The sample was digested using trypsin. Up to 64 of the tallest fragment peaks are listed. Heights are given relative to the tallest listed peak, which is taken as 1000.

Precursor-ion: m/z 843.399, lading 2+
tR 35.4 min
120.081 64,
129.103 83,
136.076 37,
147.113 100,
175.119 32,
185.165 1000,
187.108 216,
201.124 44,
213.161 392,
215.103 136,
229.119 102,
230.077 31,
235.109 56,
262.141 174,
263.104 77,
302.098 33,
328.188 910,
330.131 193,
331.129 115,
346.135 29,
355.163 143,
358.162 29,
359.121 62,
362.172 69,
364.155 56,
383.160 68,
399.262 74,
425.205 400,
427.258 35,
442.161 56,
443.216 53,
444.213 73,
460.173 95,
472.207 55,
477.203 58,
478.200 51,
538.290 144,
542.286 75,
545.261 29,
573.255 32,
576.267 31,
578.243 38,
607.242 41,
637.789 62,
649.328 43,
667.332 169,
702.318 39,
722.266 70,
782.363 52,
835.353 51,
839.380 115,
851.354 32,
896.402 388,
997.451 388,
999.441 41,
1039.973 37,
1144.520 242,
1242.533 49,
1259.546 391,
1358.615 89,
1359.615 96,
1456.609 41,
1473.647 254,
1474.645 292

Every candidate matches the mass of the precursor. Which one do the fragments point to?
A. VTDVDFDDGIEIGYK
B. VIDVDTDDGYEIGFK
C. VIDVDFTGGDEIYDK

Candidate C: VIDVDFTGGDEIYDK. b and y ions matched in the spectrum: 2 for A, 9 for B and 17 for C.

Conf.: 99%
Identified fragments: {"185.165": "a2", "328.188": "b3", "425.205": "y3", "213.161": "b2", "1259.546": "y11", "896.402": "y8", "997.451": "y9", "1474.645": "y13 isotope", "1473.647": "y13", "1144.520": "y10", "187.108": "int DV-28", "330.131": "int DVD", "262.141": "y2", "667.332": "y5", "538.290": "y4", "215.103": "int DV", "331.129": "int TGGD", "839.380": "y7", "229.119": "int ID", "147.113": "y1", "1359.615": "y12 isotope", "1358.615": "y12", "129.103": "y1-18", "263.104": "int DF", "542.286": "b5", "399.262": "a4", "362.172": "int VDF", "120.081": "F immonium", "359.121": "int GGDE", "477.203": "int DVDF", "235.109": "int DF-28", "443.216": "int IDVD", "782.363": "y6", "201.124": "int ID-28", "649.328": "y5-18", "1456.609": "y13-17", "136.076": "Y immonium", "427.258": "b4", "302.098": "int GDE", "230.077": "int GGD", "358.162": "int DEI"}